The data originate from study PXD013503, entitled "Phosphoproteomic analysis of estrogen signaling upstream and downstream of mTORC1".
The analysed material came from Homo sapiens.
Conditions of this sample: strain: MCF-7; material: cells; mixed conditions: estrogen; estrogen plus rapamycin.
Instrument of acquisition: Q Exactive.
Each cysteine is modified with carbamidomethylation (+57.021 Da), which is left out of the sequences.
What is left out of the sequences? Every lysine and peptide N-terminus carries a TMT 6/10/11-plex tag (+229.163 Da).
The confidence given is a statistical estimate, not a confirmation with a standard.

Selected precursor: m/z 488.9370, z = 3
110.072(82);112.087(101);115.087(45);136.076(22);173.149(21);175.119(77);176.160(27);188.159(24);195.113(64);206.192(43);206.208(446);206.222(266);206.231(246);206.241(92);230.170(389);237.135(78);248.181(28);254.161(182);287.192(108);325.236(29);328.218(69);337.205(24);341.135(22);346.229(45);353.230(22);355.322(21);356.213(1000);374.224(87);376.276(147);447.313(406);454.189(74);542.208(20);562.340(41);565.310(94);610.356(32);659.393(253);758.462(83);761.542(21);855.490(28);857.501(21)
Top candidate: GS(+79.97)PRVPDAK
Estimated confidence: 99%
Precursor mass error: -0.8 ppm | Explained intensity: 59% | Bonds covered: 7 of 8 | Observed mass: 1463.789 Da
Assigned peaks:
m/z 112.087: immonium R-NH3
m/z 230.170: whole tag
m/z 254.161: int. PR
m/z 287.192: b1+
m/z 353.230: int. PRV
m/z 356.213: b2-H3PO4+
m/z 376.276: y1+
m/z 447.313: y2+
m/z 454.189: b2+
m/z 562.340: y3+
m/z 565.310: int. PRVPD
m/z 659.393: y4+
m/z 758.462: y5+